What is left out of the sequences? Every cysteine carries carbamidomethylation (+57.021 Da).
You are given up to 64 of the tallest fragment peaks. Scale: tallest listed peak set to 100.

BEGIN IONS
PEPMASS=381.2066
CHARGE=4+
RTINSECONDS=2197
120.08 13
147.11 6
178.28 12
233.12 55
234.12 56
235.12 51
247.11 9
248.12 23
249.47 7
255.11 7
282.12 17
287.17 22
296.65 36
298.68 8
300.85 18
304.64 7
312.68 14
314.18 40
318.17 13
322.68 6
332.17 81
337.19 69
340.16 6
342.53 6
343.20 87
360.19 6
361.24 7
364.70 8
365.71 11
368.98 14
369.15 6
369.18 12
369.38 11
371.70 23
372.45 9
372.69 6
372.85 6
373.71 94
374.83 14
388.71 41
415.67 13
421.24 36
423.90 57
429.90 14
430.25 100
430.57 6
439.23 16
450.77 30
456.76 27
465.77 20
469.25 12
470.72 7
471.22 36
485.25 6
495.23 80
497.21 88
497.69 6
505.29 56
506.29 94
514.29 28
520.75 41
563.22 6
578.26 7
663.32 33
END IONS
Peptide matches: {"PHPYPALTP[+15.9949]EQKK": "65%", "another sequence or form": "35%"}
Precursor neutral mass: 1520.797 Da
Identified fragments:
m/z 147.11: y1
m/z 373.71: y6 2+
m/z 249.47: y6 3+
m/z 430.25: y7 2+
m/z 287.17: y7 3+
m/z 465.77: y8 2+
m/z 514.29: y9 2+
m/z 343.20: y9 3+
m/z 429.90: y11 3+
m/z 322.68: y11 4+
m/z 235.12: b2
m/z 495.23: b4
m/z 248.12: b4 2+
m/z 296.65: b5 2+
m/z 663.32: b6
m/z 388.71: b7 2+
m/z 439.23: b8 2+
m/z 314.18: y5-H2O 2+
m/z 364.70: y6-H2O 2+
m/z 421.24: y7-H2O 2+
m/z 456.76: y8-H2O 2+
m/z 505.29: y9-H2O 2+

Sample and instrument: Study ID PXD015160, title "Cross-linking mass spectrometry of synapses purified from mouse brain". The biological source of the sample is Mus musculus. Cleavage enzyme: trypsin. Mass spectrometer: LTQ Orbitrap. Fragmentation method: CID.